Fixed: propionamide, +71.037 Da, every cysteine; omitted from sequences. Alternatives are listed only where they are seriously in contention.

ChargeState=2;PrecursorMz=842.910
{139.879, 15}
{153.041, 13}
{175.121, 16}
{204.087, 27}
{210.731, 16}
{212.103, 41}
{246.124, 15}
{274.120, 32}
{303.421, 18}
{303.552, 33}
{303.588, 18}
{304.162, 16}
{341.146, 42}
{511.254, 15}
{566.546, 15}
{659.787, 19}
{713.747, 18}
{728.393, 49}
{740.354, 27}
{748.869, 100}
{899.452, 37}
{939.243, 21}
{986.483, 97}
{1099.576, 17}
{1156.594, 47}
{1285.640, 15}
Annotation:
  175.121 y1 +R
  304.162 y2 +E
  728.393 y6
  899.452 y8 +GN
  986.483 y9 +S
  1099.576 y10 +L
  1156.594 y11 +G
  1285.640 y12 +E
  748.869 y14^2 +PN
  740.354 y14-17^2
  212.103 int PN
  341.146 int PNE
  511.254 int PNEGL
Candidates, best first:
- TSPNEGLSGNPVDIER, very strong
Mods: none
Molecular formula: C69H113N21O28
Calculated monoisotopic mass: 1683.8064 Da
Share of listed intensity explained: 67%
Observed mass: 1683.805 Da
Residues whose order the peaks leave open: T1-S2, P3-N4, G9-N10, P11-I14

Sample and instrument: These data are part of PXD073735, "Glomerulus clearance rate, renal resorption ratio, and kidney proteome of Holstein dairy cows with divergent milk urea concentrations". The biological material was derived from Bos taurus. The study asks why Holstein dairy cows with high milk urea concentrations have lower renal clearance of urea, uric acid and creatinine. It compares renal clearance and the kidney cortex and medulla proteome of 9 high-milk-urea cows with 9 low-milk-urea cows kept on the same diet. Experimental condition: strain: German Holstein; material: kidney cortex and medulla; medium: total mixed ration, 15% crude protein. The proteins were cleaved with trypsin. The instrument was Q Exactive HF.